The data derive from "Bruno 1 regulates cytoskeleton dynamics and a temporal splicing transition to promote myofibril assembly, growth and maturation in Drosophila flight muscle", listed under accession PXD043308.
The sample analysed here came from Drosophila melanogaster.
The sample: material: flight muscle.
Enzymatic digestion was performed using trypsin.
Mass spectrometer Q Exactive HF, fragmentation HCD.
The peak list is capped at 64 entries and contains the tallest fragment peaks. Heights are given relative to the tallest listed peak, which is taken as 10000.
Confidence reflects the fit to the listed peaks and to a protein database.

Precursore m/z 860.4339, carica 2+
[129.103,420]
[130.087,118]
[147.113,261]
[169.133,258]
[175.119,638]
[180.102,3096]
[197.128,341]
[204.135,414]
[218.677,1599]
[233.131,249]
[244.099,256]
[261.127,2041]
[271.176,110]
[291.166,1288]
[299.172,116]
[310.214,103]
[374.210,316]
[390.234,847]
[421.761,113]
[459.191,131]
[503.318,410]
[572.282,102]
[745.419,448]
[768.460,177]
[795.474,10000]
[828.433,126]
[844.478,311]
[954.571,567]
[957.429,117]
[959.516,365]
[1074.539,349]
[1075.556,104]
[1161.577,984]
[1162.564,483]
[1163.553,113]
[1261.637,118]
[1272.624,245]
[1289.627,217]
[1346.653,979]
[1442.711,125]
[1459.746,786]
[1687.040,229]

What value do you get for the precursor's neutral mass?
A neutral mass of 1718.853 Da follows from (m/z − 1.00728) × 2.

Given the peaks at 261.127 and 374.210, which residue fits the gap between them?
The distance between the peaks is 113.083, which fits the residue mass of leucine or isoleucine (L/I), 113.084.

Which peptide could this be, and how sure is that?
IM(+15.99)LGQSDDVNQLVSGK
Confidence: 99%
Not ruled out: n/a

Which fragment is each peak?
147.11 y1, 204.14 y2, 291.17 y3, 390.23 y4, 503.32 y5, 745.42 y7, 844.48 y8, 959.52 y9, 1074.54 y10, 1161.58 y11, 1289.63 y12, 1346.65 y13, 1459.75 y14, 261.13 b2, 374.21 b3, 129.10 y1-H2O, 130.09 y1-NH3, 572.28 y11-H2O++, 1442.71 y14-NH3, 197.13 b2-CH4SO, 310.21 b3-CH4SO, 957.43 b9-H2O, 233.13 a2, 828.43 precursor-CH4SO++, 299.17 int LGQ

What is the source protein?
26S proteasome non-ATPase regulatory subunit 11 (Rpn6, Q7KLV9), residues 259 to 274.

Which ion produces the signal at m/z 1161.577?
It is y11 at m/z 1161.577: the last 11 residues (SDDVNQLVSGK), charge 1+.

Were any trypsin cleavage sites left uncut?
No site was missed.